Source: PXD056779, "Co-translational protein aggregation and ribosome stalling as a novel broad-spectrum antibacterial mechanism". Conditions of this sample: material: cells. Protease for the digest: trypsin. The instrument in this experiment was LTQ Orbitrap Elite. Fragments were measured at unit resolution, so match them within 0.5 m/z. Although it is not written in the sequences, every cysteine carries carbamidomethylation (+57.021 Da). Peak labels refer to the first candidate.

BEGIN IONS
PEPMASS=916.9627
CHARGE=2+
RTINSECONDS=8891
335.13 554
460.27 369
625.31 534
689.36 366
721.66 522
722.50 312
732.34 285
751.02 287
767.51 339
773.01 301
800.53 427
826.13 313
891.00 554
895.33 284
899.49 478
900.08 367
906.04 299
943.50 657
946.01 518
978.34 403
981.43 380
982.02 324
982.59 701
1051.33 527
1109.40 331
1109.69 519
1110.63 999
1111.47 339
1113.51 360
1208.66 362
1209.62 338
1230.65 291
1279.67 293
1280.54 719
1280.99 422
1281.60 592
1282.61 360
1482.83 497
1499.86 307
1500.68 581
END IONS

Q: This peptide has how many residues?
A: Residues: 17.

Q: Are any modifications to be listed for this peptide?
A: The answer is no.

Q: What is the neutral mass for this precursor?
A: By the relation M = (m/z − 1.00728) × 2, M is 1831.911 Da.

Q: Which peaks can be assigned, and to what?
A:
335.13  y3
625.31  b6
981.43  y9
1109.69  y10
1113.51  b10
1208.66  y11
1209.62  y11 isotope
1279.67  y12
1499.86  y14

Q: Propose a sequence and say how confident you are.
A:
  FSVGYAVQNFNATVSTK	0.99

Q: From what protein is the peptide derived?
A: LPS-assembly protein LptD (lptD, Q8XA13), residues 359 to 375.

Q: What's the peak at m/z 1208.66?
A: That peak, m/z 1208.66, is y11: the last 11 residues (VQNFNATVSTK), charge 1+.

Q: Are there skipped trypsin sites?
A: The peptide contains none.